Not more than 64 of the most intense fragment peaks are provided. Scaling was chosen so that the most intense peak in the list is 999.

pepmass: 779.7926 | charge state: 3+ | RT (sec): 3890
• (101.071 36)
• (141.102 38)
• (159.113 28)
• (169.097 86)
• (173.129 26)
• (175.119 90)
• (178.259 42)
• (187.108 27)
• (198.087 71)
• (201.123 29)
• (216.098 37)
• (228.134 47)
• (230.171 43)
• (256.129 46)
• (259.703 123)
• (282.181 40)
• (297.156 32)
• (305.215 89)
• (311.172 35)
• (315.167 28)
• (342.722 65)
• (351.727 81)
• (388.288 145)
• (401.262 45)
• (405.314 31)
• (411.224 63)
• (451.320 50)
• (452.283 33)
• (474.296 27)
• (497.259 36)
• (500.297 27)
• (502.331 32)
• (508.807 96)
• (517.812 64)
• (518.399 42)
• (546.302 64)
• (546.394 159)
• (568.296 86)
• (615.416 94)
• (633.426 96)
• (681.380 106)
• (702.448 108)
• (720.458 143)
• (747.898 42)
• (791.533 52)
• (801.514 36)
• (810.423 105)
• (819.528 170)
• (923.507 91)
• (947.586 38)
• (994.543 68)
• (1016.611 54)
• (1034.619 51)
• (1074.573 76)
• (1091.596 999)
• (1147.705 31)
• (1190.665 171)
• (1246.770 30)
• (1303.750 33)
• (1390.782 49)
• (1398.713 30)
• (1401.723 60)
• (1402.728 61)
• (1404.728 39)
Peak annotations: 101.071 is immonium Q, 141.102 is int. PA-CO, 159.113 is int. SV-CO, 169.097 is int. PA, 173.129 is int. IS-CO, 175.119 is y1, 187.108 is int. SV, 198.087 is int. QS-H2O, 201.123 is int. IS, 216.098 is int. QS, 228.134 is int. VQ, 282.181 is int. PAL, 297.156 is int. SVQ-H2O, 305.215 is intact tag, 315.167 is int. SVQ, 351.727 is b4-H2O 2+, 401.262 is b5-H2O 2+, 405.314 is a1, 411.224 is int. PALE, 474.296 is b6 2+, 497.259 is y4, 508.807 is b7-H2O 2+, 517.812 is b7 2+, 518.399 is a2, 546.302 is y10 2+, 546.394 is b2, 568.296 is y5, 615.416 is b3-H2O, 633.426 is b3, 681.380 is y6, 702.448 is b4-H2O, 720.458 is b4, 791.533 is a5, 801.514 is b5-H2O, 810.423 is y7, 819.528 is b5, 923.507 is y8, 947.586 is b6, 994.543 is y9, 1016.611 is b7-H2O, 1034.619 is b7, 1074.573 is y10-NH3, 1091.596 is y10, 1147.705 is b8, 1190.665 is y11, 1246.770 is b9, 1303.750 is y12, 1390.782 is y13
ID: K[+304.2071]ISSVQSIVPALEIANAHR [98%]
Mods: a TMTpro tag on K1
Elemental formula: C97[13C]7H178N28[15N]2O30
Theoretical neutral mass: 2336.3501 Da
Intensity explained: 82%
Bonds covered: 15 of 18
Source protein: 60 kDa heat shock protein, mitochondrial (Hspd1, P63038)
Taxon: Mus musculus
Residues the ladder does not order: K1-I2, N16-H18

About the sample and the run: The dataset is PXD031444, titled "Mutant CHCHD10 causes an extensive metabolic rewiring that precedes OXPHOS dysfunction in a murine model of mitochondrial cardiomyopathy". The sample originates from Mus musculus. Experimental condition: material: heart. Enzyme used for proteolysis: trypsin. The measurements used Orbitrap Fusion Lumos as the mass spectrometer and HCD for fragmentation.